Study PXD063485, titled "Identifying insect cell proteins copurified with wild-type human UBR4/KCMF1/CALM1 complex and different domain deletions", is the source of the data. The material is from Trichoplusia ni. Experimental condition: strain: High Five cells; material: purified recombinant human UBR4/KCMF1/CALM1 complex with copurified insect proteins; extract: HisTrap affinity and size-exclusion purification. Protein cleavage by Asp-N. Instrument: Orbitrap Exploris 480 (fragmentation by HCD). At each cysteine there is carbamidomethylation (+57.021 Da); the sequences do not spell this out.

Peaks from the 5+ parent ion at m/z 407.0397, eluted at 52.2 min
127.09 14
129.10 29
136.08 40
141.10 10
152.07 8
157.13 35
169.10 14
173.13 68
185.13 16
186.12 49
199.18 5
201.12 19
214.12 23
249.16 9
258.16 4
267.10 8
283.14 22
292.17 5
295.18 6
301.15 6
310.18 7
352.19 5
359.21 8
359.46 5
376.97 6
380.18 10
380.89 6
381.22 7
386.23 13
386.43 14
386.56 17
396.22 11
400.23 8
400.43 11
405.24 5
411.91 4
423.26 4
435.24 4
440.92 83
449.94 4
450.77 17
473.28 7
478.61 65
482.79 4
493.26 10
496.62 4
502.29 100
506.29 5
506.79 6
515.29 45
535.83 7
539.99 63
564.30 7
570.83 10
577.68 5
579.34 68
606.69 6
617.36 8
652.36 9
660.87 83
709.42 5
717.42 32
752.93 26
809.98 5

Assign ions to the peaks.
Imm-Y at 136.08; int(LA-CO) at 157.13; int(SL-CO) at 173.13; int(LA) at 185.13; a2 at 186.12; int(SL) at 201.12; b2 at 214.12; y4 2+ at 258.16; b3-H2O at 283.14; int(YK) at 292.17; b3 at 301.15; y9 3+ at 386.56; b4-H2O at 396.22; y10 3+ at 440.92; y7 2+ at 450.77; y11 3+ at 478.61; y12 3+ at 502.29; b13 3+ at 506.29; y8-NH3 2+ at 506.79; y8 2+ at 515.29; y13 3+ at 539.99; y9-NH3 2+ at 570.83; y14 3+ at 577.68; y9 2+ at 579.34; y15 3+ at 606.69; y10-NH3 2+ at 652.36; y10 2+ at 660.87; y11 2+ at 717.42; y12 2+ at 752.93

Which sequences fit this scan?
NVSLLALYKEKKERPRS
ID confidence: secure